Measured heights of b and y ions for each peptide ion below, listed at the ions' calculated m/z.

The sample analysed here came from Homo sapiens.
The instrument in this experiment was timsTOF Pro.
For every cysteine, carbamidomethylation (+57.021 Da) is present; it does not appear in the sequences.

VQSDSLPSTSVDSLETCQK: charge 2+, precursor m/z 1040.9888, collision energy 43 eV
228.134, 400 b2
315.166, 266 b3
430.193, 244 b4
435.202, 324 y3
517.225, 222 b5
536.250, 231 y4
630.309, 999 b6
665.292, 293 y5
778.376, 249 y6
814.394, 102 b8
865.408, 258 y7
915.442, 191 b9
980.435, 204 y8
1079.504, 315 y9
1166.536, 169 y10
1216.569, 213 b12
1267.583, 195 y11
1451.668, 280 y13

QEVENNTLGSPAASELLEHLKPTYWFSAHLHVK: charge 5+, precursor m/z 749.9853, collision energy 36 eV
246.181, 418 y2
258.108, 319 b2
357.177, 567 b3
383.240, 383 y3
396.230, 475 y7^2
486.219, 581 b4
496.324, 156 y4
562.804, 411 y9^2
600.262, 999 b5
633.383, 340 y5
704.420, 645 y6
714.305, 900 b6
743.385, 411 y12^2
791.452, 893 y7
807.433, 935 y13^2
815.353, 539 b7
928.437, 602 b8
932.504, 333 y15^2
938.521, 858 y8
997.026, 184 y16^2
1053.568, 475 y17^2
1072.491, 191 b10
1110.110, 390 y18^2
1124.600, 71 y9
1174.631, 262 y19^2
1218.147, 815 y20^2
1253.666, 638 y21^2
1289.184, 397 y22^2
1337.711, 510 y23^2
1388.711, 156 y11
1485.764, 404 y12

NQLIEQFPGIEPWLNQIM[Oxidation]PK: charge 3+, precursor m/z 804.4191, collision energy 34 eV
243.109, 545 b2
244.166, 735 y2
356.193, 350 b3
391.201, 431 y3
430.239, 511 y7^2
469.277, 448 b4
504.285, 368 y4
523.279, 482 y8^2
571.805, 999 y9^2
598.320, 574 b5
632.344, 964 y5
636.326, 683 y10^2
726.378, 304 b6
746.387, 413 y6
769.905, 580 y13^2
859.471, 924 y7
873.446, 356 b7
907.469, 373 y15^2
970.499, 63 b8
1027.521, 224 b9
1028.532, 333 y17^2
1045.550, 442 y8
1140.605, 557 b10
1142.603, 660 y9
1269.647, 75 b11
1271.645, 459 y10
1384.729, 126 y11

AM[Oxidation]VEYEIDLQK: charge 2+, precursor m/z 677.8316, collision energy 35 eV
318.148, 484 b3
388.255, 999 y3
447.191, 131 b4
503.282, 494 y4
616.366, 363 y5
745.409, 293 y6
908.472, 989 y7
1037.515, 737 y8
1136.583, 404 y9

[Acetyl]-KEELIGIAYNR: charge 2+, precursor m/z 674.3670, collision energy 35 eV
300.155, 999 b2
429.198, 653 b3
523.262, 778 y4
542.282, 461 b4
693.368, 423 y6
806.452, 144 y7
919.536, 615 y8
1048.579, 259 y9

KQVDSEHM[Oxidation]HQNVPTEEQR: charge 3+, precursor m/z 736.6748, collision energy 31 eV
303.178, 577 y2
356.229, 240 b3
380.185, 234 y6^2
432.220, 400 y3
471.256, 348 b4
486.216, 519 b8^2
550.770, 462 y9^2
554.746, 582 b9^2
618.775, 57 b10^2
619.300, 417 y10^2
662.310, 126 y5
675.796, 674 b11^2
687.331, 68 b6
725.331, 999 b12^2
759.363, 845 y6
824.381, 268 b14^2
824.390, 126 b7
858.432, 297 y7
869.384, 68 y14^2
888.902, 57 b15^2
926.898, 422 y15^2
971.425, 240 b8
972.474, 137 y8
976.432, 68 y16^2
1017.453, 285 b17^2
1040.461, 519 y17^2
1108.484, 137 b9
1237.592, 57 y10

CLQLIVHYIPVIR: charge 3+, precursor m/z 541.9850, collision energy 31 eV
274.122, 431 b2
288.203, 627 y2
402.181, 735 b3
432.742, 774 b7^2
449.269, 862 y7^2
484.324, 725 y4
498.803, 764 y8^2
515.265, 382 b4
597.408, 940 y5
628.349, 588 b5
732.458, 999 y12^2
760.472, 108 y6
864.476, 333 b7
897.531, 685 y7
996.599, 411 y8

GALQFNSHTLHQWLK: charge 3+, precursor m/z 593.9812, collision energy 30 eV
260.197, 999 y2
370.208, 462 b4
446.276, 462 y3
463.266, 696 y7^2
517.277, 961 b5
535.275, 575 b10^2
574.335, 182 y4
575.312, 295 y9^2
603.804, 340 b11^2
632.333, 500 y10^2
705.867, 749 y11^2
711.394, 431 y5
718.352, 91 b7
760.873, 447 b13^2
769.897, 272 y12^2
824.478, 492 y6
826.439, 863 y13^2
925.525, 409 y7
1062.584, 83 y8

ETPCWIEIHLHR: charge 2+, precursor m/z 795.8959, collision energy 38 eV
312.178, 930 y2
425.262, 548 y3
488.181, 245 b4
562.321, 548 y4
674.260, 519 b5
675.405, 500 y5
787.344, 676 b6
804.448, 999 y6
916.387, 382 b7
917.532, 696 y7
1103.611, 450 y8
1263.641, 735 y9
1360.694, 98 y10

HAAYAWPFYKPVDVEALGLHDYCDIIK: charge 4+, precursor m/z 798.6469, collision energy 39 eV
260.197, 232 y2
280.140, 410 b3
373.281, 767 y3
399.190, 522 b7^2
443.204, 695 b4
472.724, 509 b8^2
488.308, 298 y4
514.241, 999 b5
532.247, 635 y8^2
617.300, 529 y10^2
648.339, 199 y5
673.842, 556 y11^2
700.320, 913 b6
709.361, 351 y12^2
716.364, 377 b12^2
773.878, 199 b13^2
773.882, 278 y13^2
797.373, 344 b7
811.402, 437 y6
823.416, 232 y14^2
880.930, 370 y15^2
887.933, 192 b15^2
923.452, 622 b16^2
926.429, 165 y7
944.441, 748 b8
978.990, 681 y17^2
979.994, 404 b17^2
1008.504, 668 b18^2
1043.038, 337 y18^2
1063.488, 232 y8
1065.046, 437 b19^2
1107.505, 384 b9
1124.570, 522 y19^2
1198.104, 185 y20^2
1233.593, 199 y10
1235.600, 284 b10
1246.630, 318 y21^2
1346.677, 318 y11
1417.714, 66 y12
1546.757, 291 y13

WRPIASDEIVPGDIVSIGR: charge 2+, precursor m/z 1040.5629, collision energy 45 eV
345.224, 155 y3
440.240, 233 b3
644.409, 999 y6
711.394, 566 b6
759.436, 777 y7
826.421, 999 b7
913.510, 322 y9
1012.579, 122 y10
1125.663, 755 y11
1254.705, 266 y12

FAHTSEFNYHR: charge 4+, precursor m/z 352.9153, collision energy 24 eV
295.146, 678 y4^2
312.178, 773 y2
475.241, 868 y3
476.717, 797 y7^2
589.284, 999 y4
673.294, 511 b6
736.353, 119 y5
952.427, 143 y7